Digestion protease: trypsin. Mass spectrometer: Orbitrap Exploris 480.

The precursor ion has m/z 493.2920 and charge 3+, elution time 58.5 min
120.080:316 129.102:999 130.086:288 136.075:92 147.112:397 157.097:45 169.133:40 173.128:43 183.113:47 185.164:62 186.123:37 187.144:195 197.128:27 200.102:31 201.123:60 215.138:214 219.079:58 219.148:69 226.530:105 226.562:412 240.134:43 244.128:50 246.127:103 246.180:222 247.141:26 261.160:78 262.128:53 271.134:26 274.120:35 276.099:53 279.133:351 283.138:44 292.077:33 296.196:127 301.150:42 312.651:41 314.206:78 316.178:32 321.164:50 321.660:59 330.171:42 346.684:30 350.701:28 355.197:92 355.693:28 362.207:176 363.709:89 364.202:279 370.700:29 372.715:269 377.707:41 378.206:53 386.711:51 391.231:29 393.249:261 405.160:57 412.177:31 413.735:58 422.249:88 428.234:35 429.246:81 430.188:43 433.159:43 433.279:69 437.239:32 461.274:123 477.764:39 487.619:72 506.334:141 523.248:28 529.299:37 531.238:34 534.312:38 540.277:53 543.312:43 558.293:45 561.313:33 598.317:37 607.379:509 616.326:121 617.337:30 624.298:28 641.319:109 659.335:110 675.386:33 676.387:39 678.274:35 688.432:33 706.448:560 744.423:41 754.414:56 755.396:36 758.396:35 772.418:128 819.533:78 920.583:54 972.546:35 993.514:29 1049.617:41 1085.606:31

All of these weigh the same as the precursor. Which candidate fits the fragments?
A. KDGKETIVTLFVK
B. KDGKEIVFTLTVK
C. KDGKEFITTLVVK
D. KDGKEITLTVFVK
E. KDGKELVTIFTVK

It is A, KDGKETIVTLFVK. Looking at matched b and y ions, we get 19 for A, 9 for B, 10 for C, 16 for D and 10 for E.

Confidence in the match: secure, 99%
Fragment annotation:
120.080 → imm. F
129.102 → y1-H2O
130.086 → y1-NH3
147.112 → y1
173.128 → internal-VT-CO
183.113 → internal-VT-H2O
186.123 → internal-GK
187.144 → internal-TI-CO
197.128 → y3^2
201.123 → internal-VT
215.138 → internal-TI
219.148 → internal-FV-CO
244.128 → b2
246.180 → y2
247.141 → internal-FV
261.160 → internal-LF
271.134 → b5-NH3^2
283.138 → b3-H2O
296.196 → internal-TIV-H2O
301.150 → b3
314.206 → internal-TIV
321.164 → b6-H2O^2
321.660 → b6-NH3^2
330.171 → b6^2
362.207 → internal-TLF
377.707 → b7-H2O^2
386.711 → b7^2
393.249 → y3
429.246 → b4
461.274 → internal-VTLF
477.764 → b9-H2O^2
487.619 → prec-NH3^3
506.334 → y4
534.312 → b10-H2O^2
540.277 → b5-H2O
543.312 → b10^2
607.379 → y5
641.319 → b6-H2O
659.335 → b6
675.386 → y12^2
688.432 → y6-H2O
706.448 → y6
744.423 → a7
754.414 → b7-H2O
755.396 → b7-NH3
772.418 → b7
819.533 → y7
920.583 → y8
1049.617 → y9